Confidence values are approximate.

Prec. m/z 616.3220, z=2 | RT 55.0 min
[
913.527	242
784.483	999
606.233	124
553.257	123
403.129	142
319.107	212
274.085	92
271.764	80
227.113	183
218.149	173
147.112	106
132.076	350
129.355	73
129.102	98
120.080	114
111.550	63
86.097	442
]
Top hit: GGGM[+15.9949]EPTIAAIAK
Conf.: very likely
PTMs: oxidation on M4; Theoretical neutral mass: 1230.6278 Da; Precursor mass error: +1.3 ppm; Matched intensity: 63%; Bonds covered: 4 of 12; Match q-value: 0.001; Neutral mass: 1230.629 Da
Annotated peaks:
[
913.527	242 "y9+"
784.483	999 "y8+"
606.233	124 "unassigned"
553.257	123 "unassigned"
403.129	142 "unassigned"
319.107	212 "b4+"
274.085	92 "unassigned"
271.764	80 "unassigned"
227.113	183 "unassigned"
218.149	173 "y2+"
147.112	106 "y1+"
132.076	350 "unassigned"
129.355	73 "unassigned"
129.102	98 "y1-H2O+"
120.080	114 "unassigned"
111.550	63 "unassigned"
86.097	442 "L/I immonium"
]

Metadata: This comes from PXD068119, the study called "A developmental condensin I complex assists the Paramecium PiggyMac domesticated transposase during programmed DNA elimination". The sample under study is from Paramecium tetraurelia. The peptides come from proteins digested with trypsin. Data were collected on timsTOF Pro 2.